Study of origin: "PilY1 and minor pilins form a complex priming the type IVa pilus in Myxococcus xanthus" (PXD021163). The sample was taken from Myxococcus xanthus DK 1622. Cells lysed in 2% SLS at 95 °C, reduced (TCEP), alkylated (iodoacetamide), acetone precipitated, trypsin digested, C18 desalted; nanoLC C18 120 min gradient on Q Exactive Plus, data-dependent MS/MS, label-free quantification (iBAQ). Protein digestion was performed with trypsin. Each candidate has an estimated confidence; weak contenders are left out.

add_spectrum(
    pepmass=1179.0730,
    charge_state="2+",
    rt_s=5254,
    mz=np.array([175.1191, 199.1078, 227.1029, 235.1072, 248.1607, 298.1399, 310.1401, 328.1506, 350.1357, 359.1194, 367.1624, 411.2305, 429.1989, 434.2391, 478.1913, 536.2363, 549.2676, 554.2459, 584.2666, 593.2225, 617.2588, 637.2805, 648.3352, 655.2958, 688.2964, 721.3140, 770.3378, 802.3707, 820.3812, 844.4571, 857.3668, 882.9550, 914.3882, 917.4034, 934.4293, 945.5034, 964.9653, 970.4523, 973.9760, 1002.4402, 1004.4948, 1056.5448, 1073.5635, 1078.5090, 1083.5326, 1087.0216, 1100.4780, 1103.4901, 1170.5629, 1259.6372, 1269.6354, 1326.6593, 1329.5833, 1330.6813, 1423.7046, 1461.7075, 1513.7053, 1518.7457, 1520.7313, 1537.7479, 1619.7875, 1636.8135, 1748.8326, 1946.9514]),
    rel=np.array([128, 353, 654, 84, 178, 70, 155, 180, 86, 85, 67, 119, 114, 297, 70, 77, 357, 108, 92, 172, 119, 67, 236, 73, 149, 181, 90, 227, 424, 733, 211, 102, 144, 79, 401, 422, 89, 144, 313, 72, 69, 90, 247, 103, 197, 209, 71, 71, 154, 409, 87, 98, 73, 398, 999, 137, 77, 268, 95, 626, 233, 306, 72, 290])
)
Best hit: YADQDKVNPGSVILSGEMMFR
Confidence in the match: high
PTMs: none | Chemical formula: C102H161N27O33S2 | Calculated monoisotopic mass: 2356.1192 Da | Cleavages seen: 15 of 20 | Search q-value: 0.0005 | Protein's organism: Myxococcus xanthus
Annotation:
* 175.1191 = y1
* 584.2666 = y4
* 770.3378 = y6
* 857.3668 = y7
* 970.4523 = y8
* 1083.5326 = y9
* 1269.6354 = y11
* 1326.6593 = y12
* 1423.7046 = y13
* 1537.7479 = y14
* 1636.8135 = y15
* 882.9550 = y16 2+
* 1004.4948 = y18 2+
* 235.1072 = b2
* 350.1357 = b3
* 478.1913 = b4
* 593.2225 = b5
* 721.3140 = b6
* 820.3812 = b7
* 934.4293 = b8
* 1520.7313 = y14-NH3
* 1619.7875 = y15-NH3
* 802.3707 = b7-H2O
* 917.4034 = b8-NH3
* 536.2363 = b10-NH3 2+
* 1170.5629 = prec-NH3 2+
* 359.1194 = internal DQD